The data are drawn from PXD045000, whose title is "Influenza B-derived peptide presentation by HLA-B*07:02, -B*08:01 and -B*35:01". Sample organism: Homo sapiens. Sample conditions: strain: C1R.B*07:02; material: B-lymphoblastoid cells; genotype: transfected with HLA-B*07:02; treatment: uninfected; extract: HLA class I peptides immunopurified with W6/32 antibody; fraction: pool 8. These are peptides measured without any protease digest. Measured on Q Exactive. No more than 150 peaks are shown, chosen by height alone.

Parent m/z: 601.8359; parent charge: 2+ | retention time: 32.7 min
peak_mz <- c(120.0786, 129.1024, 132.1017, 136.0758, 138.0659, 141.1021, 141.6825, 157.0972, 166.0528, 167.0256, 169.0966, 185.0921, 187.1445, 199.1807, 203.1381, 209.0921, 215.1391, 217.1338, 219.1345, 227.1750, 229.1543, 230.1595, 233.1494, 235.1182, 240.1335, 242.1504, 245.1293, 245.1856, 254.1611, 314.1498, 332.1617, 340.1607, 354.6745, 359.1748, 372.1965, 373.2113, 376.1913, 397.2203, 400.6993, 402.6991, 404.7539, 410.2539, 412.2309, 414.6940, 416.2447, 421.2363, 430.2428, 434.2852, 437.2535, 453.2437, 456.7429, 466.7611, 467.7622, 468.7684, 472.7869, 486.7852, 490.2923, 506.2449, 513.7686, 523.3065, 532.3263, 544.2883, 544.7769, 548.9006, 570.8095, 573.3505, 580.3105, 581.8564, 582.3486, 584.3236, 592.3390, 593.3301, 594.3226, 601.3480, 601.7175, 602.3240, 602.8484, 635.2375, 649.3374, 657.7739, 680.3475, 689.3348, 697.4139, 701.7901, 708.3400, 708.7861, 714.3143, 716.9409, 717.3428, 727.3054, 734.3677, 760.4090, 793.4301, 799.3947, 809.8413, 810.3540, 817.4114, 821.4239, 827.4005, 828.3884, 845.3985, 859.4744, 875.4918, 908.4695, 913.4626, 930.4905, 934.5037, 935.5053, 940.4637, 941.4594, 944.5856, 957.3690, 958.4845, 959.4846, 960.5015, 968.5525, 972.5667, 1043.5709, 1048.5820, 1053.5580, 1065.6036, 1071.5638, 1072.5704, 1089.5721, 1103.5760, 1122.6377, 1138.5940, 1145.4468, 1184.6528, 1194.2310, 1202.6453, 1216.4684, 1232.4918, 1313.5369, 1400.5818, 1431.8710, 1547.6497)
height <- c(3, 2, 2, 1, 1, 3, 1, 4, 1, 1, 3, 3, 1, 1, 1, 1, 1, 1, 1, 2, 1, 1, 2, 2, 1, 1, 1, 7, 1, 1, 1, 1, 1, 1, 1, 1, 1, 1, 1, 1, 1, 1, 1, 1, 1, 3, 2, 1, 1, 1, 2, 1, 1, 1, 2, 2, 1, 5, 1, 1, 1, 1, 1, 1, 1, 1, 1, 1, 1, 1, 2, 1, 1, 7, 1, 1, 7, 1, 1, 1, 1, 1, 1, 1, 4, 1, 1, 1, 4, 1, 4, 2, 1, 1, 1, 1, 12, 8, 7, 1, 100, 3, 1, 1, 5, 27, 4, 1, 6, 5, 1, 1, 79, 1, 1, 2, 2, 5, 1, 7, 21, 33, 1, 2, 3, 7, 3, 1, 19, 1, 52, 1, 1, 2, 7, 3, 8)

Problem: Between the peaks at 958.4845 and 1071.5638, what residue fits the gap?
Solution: The distance between the peaks is 113.0793, which fits the residue mass of leucine or isoleucine (L/I), 113.0841.

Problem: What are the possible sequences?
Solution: HPRDPNQILI
Probability correct: 99%

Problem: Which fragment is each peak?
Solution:
y(1) 132.1017
y(2) 245.1856
y(8) 968.5525
y(9) 1065.6036
b(2) 235.1182
b(4) 506.2449
b(6) 717.3428
b(6)(2+) 359.1748
b(7) 845.3985
b(8) 958.4845
b(9) 1071.5638
y(2)-H2O 227.1750
y(9)-NH3 1048.5820
b(3)-H2O 373.2113
b(7)-NH3(2+) 414.6940
b(8)-H2O 940.4637
b(9)-H2O 1053.5580
a(8) 930.4905
a(9) 1043.5709
int. QI 242.1504
int. PR 254.1611
int. PNQ 340.1607
int. PNQI 453.2437
int. PRDPNQ 708.3400
b(8)-H2O iso1 941.4594
b(8) iso1 959.4846
b(9) iso1 1072.5704

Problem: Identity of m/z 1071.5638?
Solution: It is b(9) at m/z 1071.5638: the first 9 residues (HPRDPNQIL), charge 1+.

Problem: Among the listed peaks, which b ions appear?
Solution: b2, b4, b6, b7, b8 and b9.

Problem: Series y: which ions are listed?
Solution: y1, y2, y8 and y9.

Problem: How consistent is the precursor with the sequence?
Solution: Against the calculated m/z of 601.8357, the error is +0.4 ppm.